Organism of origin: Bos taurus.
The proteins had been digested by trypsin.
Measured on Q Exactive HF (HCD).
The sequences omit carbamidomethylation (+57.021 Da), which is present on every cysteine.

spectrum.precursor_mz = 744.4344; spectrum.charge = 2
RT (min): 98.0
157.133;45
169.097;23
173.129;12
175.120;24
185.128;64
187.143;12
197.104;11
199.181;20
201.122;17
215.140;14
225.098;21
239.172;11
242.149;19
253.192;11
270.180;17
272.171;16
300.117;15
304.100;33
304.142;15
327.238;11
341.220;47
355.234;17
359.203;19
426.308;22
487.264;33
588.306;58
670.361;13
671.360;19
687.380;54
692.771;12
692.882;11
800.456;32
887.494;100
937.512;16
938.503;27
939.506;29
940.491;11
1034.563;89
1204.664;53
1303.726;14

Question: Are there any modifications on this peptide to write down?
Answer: No, nothing to report.

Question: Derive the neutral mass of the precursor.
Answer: Computed: 1486.854 Da. Method: (m/z − 1.00728) × 2.

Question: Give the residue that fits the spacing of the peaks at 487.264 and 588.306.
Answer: Between the peaks lies a gap of 101.042, matching threonine (T), for which the residue mass is 101.048.

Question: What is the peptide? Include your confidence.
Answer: ALVGLFSLVTGASPR (confidence 0.99)

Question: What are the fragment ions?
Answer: 157.133 a2 | 173.129 int. SL-CO | 175.120 y1 | 185.128 b2 | 201.122 int. SL | 270.180 int. LVG | 272.171 y2 | 341.220 b4 | 359.203 y3 | 487.264 y5 | 588.306 y6 | 670.361 y7-NH3 | 687.380 y7 | 800.456 y8 | 887.494 y9 | 1034.563 y10 | 1204.664 y12 | 1303.726 y13

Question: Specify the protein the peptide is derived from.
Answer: Glutamine-dependent NAD(+) synthetase (NADSYN1, Q3ZBF0), residues 453 to 467.

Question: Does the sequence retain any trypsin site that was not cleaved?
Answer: No missed cleavages.